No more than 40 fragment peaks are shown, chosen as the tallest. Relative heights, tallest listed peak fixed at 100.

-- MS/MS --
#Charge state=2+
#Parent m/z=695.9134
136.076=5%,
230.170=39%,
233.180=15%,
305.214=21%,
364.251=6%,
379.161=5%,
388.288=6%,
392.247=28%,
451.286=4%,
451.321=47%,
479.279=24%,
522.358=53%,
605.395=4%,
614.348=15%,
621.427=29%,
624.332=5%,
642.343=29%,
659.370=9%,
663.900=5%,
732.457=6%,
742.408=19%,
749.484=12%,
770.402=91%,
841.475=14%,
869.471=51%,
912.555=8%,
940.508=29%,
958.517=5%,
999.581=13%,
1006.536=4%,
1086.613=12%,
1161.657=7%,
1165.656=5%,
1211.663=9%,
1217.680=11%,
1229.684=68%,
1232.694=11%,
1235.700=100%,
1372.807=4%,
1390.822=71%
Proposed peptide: (tmtpro)-SSYQVAK(tmtpro) (confidence 0.99)
PTMs: a TMTpro tag on the N-terminus and a TMTpro tag on K7
Monoisotopic mass: 1389.8113 Da
Share of listed intensity explained: 65%
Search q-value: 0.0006
Source protein: Carnitine O-palmitoyltransferase 1, muscle isoform (CPT1B, Q92523)
Residues: 532-538
Precursor neutral mass: 1389.812 Da
Order not fixed by the main ion series: none
Identified fragments:
m/z 451.321: y1
m/z 522.358: y2
m/z 621.427: y3
m/z 749.484: y4
m/z 912.555: y5
m/z 999.581: y6
m/z 392.247: b1
m/z 479.279: b2
m/z 642.343: b3
m/z 770.402: b4
m/z 869.471: b5
m/z 940.508: b6
m/z 732.457: y4-NH3
m/z 624.332: b3-H2O
m/z 364.251: a1
m/z 451.286: a2
m/z 614.348: a3
m/z 742.408: a4
m/z 841.475: a5
m/z 1390.822: precursor
m/z 379.161: int. SYQ
m/z 136.076: imm(Y)
m/z 305.214: cleaved tag

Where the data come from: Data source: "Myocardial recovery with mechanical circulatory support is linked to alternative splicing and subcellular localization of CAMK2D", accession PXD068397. Biological source: Homo sapiens. Enzyme: trypsin. The peptides were measured on Q Exactive HF-X. Processing: isotope clusters collapsed and converted to charge 1; other peaks left as measured.